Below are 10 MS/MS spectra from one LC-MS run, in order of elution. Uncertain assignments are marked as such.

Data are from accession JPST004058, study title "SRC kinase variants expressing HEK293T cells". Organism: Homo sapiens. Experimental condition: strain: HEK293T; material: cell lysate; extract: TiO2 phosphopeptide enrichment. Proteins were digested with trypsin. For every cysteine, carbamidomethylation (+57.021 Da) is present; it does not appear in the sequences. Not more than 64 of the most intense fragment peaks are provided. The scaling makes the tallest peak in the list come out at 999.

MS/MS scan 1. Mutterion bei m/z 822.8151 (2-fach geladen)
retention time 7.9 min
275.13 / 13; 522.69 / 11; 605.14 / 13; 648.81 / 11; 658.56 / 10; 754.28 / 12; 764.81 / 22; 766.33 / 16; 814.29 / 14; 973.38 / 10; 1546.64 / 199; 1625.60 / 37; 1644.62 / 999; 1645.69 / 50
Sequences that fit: unidentified

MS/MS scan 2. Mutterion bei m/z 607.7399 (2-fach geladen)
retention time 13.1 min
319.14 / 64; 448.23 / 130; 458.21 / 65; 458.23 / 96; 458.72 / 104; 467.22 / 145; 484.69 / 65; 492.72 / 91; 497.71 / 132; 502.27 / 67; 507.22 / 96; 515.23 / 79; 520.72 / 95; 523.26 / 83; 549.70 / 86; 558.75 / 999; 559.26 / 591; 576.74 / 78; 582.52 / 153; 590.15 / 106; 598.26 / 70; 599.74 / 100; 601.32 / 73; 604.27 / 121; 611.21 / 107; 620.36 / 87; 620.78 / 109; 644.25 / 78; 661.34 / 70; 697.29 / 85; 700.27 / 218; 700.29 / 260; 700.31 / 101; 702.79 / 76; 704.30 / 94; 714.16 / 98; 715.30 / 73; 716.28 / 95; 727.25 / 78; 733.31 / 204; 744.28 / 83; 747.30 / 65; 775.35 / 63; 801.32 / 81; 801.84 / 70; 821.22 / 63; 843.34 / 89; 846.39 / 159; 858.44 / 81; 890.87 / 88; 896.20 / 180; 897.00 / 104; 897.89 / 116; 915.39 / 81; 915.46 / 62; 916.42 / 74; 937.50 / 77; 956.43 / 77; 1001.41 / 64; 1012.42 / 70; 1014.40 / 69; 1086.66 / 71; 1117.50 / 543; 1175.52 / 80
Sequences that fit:
1. SNS[+79.9663]LENEEGR - 65%
2. S[+79.9663]NSLENEEGR - 35%
Too few site-determining ions to place the modification firmly.
Assigned peaks (first sequence): y5 at 604.27; y6 at 733.31; y7 at 846.39; b5 at 611.21; y6-H2O at 715.30; y6-NH3 at 716.28; y8-H3PO4^2+ at 458.21; y9-H3PO4^2+ at 515.23; p-H3PO4^2+ at 558.75

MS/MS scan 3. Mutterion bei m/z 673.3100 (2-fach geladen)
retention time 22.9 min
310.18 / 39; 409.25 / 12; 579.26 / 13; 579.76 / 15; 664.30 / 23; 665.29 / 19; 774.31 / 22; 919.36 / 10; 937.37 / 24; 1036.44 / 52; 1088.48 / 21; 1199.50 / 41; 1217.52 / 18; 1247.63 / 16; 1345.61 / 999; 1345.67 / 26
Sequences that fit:
1. KESY[+79.9663]SVYVYK - 98%
Backbone bonds with an ion: 6 of 9
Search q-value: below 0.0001
Assigned peaks: y2 at 310.18; y3 at 409.25; y8 at 1088.48; y9 at 1217.52; b6 at 774.31; b7 at 937.37; b8 at 1036.44; b9 at 1199.50; b7-H2O at 919.36; p-H2O^2+ at 664.30; p at 1345.61

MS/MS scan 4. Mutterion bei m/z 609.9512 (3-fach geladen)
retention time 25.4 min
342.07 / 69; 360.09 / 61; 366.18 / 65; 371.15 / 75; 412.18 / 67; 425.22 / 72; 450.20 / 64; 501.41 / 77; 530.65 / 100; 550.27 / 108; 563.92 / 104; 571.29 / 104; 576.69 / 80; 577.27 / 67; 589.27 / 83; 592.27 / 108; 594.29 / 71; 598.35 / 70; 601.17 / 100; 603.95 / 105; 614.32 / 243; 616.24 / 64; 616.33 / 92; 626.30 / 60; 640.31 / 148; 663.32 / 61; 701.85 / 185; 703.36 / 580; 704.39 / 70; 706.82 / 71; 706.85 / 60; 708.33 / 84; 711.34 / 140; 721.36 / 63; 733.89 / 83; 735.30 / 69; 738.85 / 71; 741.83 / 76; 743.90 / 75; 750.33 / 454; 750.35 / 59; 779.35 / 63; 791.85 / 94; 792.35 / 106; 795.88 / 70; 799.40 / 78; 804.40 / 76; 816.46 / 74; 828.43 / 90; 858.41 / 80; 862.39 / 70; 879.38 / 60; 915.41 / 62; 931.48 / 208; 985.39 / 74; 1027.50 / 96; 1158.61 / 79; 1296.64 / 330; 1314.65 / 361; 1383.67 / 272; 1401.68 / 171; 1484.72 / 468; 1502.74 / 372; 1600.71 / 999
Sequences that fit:
1. NLTSSS[+79.9663]LNDISDKPEK - 95%
Backbone bonds with an ion: 8 of 15
Assigned peaks: y5 at 616.33; y6 at 703.36; y7 at 816.46; y8 at 931.48; y10 at 1158.61; y12^2+ at 706.82; y13^2+ at 750.33; y14 at 1600.71; y10-NH3^2+ at 571.29; y11-H3PO4^2+ at 614.32; y12-H3PO4 at 1314.65; y13-H3PO4 at 1401.68; y13-NH3^2+ at 741.83; y14-H3PO4 at 1502.74; y14-H2O^2+ at 791.85; y14-NH3^2+ at 792.35; b8-H3PO4 at 799.40; b10-H3PO4 at 1027.50; p-H2O^3+ at 603.95; SSS[+79.9663] internal at 342.07

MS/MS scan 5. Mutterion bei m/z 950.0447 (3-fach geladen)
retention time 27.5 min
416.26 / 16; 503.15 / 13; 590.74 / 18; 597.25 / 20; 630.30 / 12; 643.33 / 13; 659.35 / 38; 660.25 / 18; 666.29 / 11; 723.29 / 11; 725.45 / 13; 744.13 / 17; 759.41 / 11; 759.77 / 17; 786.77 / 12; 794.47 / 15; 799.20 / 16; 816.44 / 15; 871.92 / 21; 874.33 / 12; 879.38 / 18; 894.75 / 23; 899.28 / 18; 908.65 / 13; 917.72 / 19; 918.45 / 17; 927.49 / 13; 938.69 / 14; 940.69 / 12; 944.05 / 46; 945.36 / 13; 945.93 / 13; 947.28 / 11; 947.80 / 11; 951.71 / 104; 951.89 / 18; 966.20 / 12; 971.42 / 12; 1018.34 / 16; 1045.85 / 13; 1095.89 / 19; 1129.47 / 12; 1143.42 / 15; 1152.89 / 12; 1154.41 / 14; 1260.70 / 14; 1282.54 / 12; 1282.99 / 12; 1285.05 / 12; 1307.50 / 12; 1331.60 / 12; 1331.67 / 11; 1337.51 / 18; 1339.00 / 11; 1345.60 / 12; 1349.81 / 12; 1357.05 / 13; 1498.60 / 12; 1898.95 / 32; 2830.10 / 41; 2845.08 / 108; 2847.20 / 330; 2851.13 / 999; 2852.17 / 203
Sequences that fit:
1. HFGAEY[+79.9663]RDMESDY[+79.9663]SGQGVDQLQR - 80%
Assigned peaks: y3 at 416.26; y5 at 659.35; y12^2+ at 723.29; b12^2+ at 759.77; b17^2+ at 1045.85; b19^2+ at 1152.89; b22^2+ at 1337.51; y16-H2O^2+ at 945.36; p-H2O^3+ at 944.05

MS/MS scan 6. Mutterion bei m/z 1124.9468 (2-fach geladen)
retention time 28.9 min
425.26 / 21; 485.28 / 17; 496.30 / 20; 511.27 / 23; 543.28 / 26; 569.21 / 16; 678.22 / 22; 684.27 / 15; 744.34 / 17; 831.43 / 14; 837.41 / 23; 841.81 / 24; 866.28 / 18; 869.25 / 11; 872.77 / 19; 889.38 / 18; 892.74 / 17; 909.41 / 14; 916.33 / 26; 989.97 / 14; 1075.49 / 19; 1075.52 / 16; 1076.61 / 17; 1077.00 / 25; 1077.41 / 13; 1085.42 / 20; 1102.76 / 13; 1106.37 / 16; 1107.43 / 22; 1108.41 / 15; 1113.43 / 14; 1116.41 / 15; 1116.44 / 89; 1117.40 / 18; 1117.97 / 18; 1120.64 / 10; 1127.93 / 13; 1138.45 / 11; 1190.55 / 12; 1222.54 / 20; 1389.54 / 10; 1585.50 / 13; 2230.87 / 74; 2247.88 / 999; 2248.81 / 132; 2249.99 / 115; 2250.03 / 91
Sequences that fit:
1. CELCDVSCT[+79.9663]GADAYAAHIR - 20%
2. CELCDVS[+79.9663]CTGADAYAAHIR - 20%
3. CELCDVSCTGADAY[+79.9663]AAHIR - 15%
Too few site-determining ions to place the modification firmly.
Assigned peaks (first sequence): y3 at 425.26; y4 at 496.30; b5 at 678.22; y12-H2O^2+ at 684.27; p-NH3^2+ at 1116.44

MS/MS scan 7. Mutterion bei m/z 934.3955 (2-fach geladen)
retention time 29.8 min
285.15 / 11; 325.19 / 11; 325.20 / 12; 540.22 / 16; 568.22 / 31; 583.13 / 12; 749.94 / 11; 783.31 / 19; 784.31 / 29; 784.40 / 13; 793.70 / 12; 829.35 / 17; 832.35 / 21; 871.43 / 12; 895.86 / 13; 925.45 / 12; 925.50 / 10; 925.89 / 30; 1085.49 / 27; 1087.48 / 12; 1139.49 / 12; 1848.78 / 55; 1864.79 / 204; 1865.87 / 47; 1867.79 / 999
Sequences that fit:
1. NPIY[+79.9663]SQPAWMNDSHK - 60%
Assigned peaks: y9 at 1085.49; b3 at 325.19; b4 at 568.22; b6 at 783.31; a4 at 540.22; p-NH3^2+ at 925.89; p at 1867.79

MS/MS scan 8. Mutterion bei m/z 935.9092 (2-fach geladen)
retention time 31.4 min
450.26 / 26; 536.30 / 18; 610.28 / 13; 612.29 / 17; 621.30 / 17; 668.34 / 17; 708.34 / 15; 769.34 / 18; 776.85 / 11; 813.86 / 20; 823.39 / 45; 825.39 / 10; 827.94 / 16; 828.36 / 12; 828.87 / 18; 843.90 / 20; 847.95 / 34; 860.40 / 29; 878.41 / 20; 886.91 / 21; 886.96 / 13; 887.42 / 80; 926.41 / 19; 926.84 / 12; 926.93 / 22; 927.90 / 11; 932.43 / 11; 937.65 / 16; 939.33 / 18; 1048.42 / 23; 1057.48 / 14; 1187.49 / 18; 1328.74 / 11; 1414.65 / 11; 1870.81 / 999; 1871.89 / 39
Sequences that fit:
1. SESAPTLHPY[+79.9663]SPLS[+79.9663]PK - 65%
2. SESAPTLHPYS[+79.9663]PLS[+79.9663]PK - 15%
3. SESAPTLHPY[+79.9663]S[+79.9663]PLSPK - 10%
Too few site-determining ions to place the modification firmly.
Assigned peaks (first sequence): y5 at 621.30; y6 at 708.34; y8 at 1048.42; b8 at 823.39; b7-H2O at 668.34; b15-H3PO4^2+ at 813.86; p-H3PO4^2+ at 886.91; p at 1870.81

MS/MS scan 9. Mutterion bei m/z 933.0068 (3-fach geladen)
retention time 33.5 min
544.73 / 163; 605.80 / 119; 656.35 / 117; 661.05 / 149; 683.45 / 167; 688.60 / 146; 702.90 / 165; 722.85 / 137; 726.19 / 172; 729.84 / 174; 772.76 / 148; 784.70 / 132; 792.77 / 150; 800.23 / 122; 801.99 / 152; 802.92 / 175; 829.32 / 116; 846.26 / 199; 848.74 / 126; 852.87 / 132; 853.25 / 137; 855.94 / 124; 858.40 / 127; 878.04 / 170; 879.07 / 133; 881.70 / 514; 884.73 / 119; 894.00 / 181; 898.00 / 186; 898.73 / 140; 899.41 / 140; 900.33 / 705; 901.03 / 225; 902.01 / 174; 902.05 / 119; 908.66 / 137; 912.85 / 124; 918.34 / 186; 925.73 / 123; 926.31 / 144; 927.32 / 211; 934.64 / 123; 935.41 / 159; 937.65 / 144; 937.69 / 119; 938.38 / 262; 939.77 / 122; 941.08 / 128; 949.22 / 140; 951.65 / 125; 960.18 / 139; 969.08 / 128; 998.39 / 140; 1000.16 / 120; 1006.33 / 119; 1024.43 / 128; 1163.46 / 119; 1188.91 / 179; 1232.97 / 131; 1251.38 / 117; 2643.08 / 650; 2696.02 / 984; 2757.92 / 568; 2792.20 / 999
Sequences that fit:
1. GAYGGGYGGYDDYNGYNDGY[+79.9663]GFGSDR - 20%
2. GAYGGGYGGYDDYNGY[+79.9663]NDGYGFGSDR - 15%
3. GAYGGGYGGYDDY[+79.9663]NGYNDGYGFGSDR - 5%
4. GAYGGGY[+79.9663]GGYDDYNGYNDGYGFGSDR - 5%
Too few site-determining ions to place the modification firmly.
Assigned peaks (first sequence): p-H3PO4^3+ at 900.33; p-NH3^3+ at 927.32

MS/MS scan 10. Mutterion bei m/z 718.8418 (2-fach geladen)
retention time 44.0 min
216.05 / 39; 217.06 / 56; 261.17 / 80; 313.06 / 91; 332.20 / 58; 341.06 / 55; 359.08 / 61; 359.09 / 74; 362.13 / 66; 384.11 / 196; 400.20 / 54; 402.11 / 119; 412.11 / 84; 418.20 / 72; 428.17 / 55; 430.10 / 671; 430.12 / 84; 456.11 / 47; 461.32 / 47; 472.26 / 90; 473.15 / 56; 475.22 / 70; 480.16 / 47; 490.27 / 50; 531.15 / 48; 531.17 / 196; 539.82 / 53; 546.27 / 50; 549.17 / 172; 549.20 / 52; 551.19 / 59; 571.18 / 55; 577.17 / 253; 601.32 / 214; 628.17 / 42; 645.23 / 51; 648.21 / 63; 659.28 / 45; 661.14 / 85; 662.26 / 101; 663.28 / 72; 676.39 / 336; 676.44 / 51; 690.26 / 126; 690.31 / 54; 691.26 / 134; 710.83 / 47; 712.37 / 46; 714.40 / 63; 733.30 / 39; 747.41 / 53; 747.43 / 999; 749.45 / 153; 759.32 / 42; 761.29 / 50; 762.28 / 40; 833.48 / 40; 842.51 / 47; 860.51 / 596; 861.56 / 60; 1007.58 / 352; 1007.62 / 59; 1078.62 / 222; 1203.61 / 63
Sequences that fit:
1. Y[+79.9663]DAFLASESLIK - 90%
Backbone bonds with an ion: 5 of 11
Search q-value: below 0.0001
Assigned peaks: y6 at 676.39; y7 at 747.43; y8 at 860.51; y9 at 1007.58; y10 at 1078.62; y10^2+ at 539.82; b3 at 430.10; b4 at 577.17; b5 at 690.26; b6 at 761.29; y8-H2O at 842.51; b2-H2O at 341.06; a1 at 216.05; a3 at 402.11; a4 at 549.17; a5 at 662.26; a6 at 733.30